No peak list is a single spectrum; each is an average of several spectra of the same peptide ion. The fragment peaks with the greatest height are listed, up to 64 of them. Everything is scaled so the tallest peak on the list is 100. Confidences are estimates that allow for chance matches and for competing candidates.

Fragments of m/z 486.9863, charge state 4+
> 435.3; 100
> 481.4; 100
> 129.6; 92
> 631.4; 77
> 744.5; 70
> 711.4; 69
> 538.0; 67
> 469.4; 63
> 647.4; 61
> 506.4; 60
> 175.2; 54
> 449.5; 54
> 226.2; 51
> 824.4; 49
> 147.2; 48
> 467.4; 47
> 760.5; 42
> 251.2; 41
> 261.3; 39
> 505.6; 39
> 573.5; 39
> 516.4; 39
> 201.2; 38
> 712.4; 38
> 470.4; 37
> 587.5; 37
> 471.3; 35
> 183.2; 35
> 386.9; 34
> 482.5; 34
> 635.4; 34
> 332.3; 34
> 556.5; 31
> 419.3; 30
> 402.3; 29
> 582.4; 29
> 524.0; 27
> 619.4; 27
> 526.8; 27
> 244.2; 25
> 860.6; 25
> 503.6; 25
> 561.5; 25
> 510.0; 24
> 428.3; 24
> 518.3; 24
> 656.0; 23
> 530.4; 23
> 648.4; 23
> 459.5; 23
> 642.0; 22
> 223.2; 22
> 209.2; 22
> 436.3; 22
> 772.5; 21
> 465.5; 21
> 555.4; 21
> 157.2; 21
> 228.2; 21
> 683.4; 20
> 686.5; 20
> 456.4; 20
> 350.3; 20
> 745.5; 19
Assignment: RYDM[Oxidation]ELHLVHESSANK (prob. 0.99)
Modifications: oxidation on M4 | Theoretical neutral mass: 1943.9160 Da
Labelled peaks:
435.3,b3
481.4,b7++
711.4,b5
538.0,b8++
506.4,y5
824.4,b6
147.2,y1
261.3,y2
712.4,b5 M+1
587.5,b9++
635.4,y6
332.3,y3
419.3,y4
402.3,y4-NH3
582.4,b4
244.2,y2-NH3
561.5,y10++
656.0,b10++
772.5,y7
683.4,a5

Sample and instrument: Sample origin: Zea mays. Precursors were fragmented using HCD. Fragment m/z values are accurate only to about 0.5.